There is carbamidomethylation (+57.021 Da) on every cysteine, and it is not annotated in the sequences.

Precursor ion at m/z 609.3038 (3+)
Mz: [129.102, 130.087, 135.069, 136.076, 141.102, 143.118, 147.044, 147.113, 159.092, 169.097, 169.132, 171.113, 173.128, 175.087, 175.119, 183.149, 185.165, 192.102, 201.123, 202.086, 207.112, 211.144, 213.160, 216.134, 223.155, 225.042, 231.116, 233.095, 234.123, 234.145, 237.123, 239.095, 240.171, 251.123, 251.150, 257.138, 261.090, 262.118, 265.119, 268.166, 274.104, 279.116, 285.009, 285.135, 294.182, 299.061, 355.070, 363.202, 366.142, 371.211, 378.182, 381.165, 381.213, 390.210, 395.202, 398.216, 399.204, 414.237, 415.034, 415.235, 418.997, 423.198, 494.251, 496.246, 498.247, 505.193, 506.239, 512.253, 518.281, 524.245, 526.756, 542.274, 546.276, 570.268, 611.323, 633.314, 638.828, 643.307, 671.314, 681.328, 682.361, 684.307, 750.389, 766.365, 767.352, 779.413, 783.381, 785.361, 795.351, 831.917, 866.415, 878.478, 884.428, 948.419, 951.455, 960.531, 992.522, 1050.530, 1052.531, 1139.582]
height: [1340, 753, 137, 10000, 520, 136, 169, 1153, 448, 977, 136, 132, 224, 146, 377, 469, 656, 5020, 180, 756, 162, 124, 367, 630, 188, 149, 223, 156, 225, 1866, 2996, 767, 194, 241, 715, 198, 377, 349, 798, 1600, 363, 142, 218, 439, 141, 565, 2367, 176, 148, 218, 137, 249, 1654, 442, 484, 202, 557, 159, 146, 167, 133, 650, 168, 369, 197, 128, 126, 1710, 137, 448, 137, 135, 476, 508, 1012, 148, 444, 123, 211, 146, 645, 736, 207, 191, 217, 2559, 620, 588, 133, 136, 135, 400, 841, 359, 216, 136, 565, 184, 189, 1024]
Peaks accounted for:
y1 +K 147.113
y2 +S 234.145
y3 +F 381.213
y4 +M 512.253
y5 +V 611.323
y6 +A 682.361
y7 +P 779.413
y7++ 390.210
y8 +V 878.478
y9 +N 992.522
y10 +F 1139.582
y11++ +H 638.828
y15++ 831.917
b2 +YT 265.119
b8 948.419
b9++ +V 524.245
y1-H2O 129.102
y1-NH3 130.087
y2-H2O 216.134
y3-H2O 363.202
a2 237.123
int. PA-CO 141.102
int. AV-CO 143.118
int. PA 169.097
int. AV 171.113
int. LH-CO 223.155
int. VM 231.116
int. FN-CO 234.123
int. LH 251.150
int. HF-CO 257.138
int. FN 262.118
int. VPA 268.166
int. TGD 274.104
int. MF 279.116
int. HF 285.135
int. VMF 378.182
int. LHF 398.216
int. PAVM 399.204
int. GDLH 423.198
int. HFNV 498.247
int. PAVMF 546.276
immonium Y 136.076
Best match: YTGDLHFNVPAVMFSK
Chance of being right: 99%
Monoisotopic mass: 1824.8869 Da; Precursor mass error: +1.5 ppm; Matched intensity: 63%; Protein: Carboxylic ester hydrolase (DPMN_011865, A0A9D4N4U1); Location: 422-437; Measured neutral mass: 1824.890 Da; Order taken from the database: G3-L5

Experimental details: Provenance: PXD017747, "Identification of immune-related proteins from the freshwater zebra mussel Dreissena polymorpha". Species sampled: Dreissena polymorpha. The proteins underwent trypsin digestion. The instrument was Q Exactive HF.